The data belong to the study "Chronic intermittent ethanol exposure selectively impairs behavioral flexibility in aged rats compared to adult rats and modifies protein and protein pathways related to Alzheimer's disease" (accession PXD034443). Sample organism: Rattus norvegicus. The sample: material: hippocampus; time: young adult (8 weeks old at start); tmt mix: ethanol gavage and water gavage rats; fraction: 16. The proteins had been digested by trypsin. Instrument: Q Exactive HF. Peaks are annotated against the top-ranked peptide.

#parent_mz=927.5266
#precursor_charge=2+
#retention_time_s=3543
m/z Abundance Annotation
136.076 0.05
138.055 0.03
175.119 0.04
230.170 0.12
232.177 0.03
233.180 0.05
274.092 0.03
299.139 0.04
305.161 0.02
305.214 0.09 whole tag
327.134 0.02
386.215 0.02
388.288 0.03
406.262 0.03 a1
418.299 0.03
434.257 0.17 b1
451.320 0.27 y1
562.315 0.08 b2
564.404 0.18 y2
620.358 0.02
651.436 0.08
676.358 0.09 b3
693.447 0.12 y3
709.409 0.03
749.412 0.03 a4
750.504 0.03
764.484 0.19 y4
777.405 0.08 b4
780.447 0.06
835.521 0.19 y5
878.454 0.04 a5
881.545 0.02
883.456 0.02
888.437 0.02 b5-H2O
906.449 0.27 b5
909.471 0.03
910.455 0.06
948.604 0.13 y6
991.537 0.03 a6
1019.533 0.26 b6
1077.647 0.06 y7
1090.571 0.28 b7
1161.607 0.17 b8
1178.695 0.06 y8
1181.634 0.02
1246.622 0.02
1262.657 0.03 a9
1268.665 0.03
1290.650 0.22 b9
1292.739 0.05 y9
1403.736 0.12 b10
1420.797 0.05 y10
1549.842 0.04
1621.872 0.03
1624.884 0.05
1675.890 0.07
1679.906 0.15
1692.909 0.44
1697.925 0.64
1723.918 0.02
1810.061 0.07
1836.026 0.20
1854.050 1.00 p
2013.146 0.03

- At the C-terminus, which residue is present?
  Lysine (K).

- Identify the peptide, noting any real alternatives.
  [TMTpro]-EQNTELAAELK[TMTpro]
Probability: 99%

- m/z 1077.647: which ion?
  Identity of m/z 1077.647: y7 - the last 7 residues (ELAAELK), charge 1+.

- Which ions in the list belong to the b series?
  b1, b2, b3, b4, b5, b6, b7, b8, b9 and b10.